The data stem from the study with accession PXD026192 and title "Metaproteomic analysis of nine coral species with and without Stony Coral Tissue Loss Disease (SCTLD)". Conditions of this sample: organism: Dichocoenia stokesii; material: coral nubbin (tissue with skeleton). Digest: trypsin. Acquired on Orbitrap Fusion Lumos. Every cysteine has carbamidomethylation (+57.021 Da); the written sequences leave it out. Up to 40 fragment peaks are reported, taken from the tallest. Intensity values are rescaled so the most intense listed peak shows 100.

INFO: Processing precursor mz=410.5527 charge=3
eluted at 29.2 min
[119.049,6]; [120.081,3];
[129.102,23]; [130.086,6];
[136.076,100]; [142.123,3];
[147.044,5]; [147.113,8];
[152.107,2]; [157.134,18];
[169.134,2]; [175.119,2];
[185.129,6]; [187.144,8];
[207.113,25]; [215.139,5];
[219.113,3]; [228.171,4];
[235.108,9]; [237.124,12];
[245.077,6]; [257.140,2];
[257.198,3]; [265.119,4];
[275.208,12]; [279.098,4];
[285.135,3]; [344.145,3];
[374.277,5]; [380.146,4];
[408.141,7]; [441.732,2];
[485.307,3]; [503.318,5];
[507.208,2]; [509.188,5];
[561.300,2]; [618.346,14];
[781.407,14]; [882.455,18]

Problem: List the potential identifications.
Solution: {"YALTYDEVKK": 0.99}

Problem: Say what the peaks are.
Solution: 129.102 y1-H2O, 130.086 y1-NH3, 136.076 immonium Y, 147.113 y1, 157.134 int. AL-CO, 185.129 int. AL, 187.144 int. LT-CO, 207.113 a2, 215.139 int. LT, 228.171 int. VK, 235.108 b2, 237.124 int. TY-CO, 245.077 int. DE, 257.198 y2-H2O, 265.119 int. TY, 275.208 y2, 279.098 int. YD, 344.145 int. DEV, 374.277 y3, 380.146 int. TYD, 408.141 int. YDE, 441.732 y7^2+, 485.307 y4-H2O, 503.318 y4, 507.208 int. YDEV, 509.188 int. TYDE, 618.346 y5, 781.407 y6, 882.455 y7

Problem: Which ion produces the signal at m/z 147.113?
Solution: m/z 147.113: y1, the last residue (K), charge 1+.

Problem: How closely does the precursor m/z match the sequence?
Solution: The theoretical m/z is 410.5519, which gives an error of +1.9 ppm.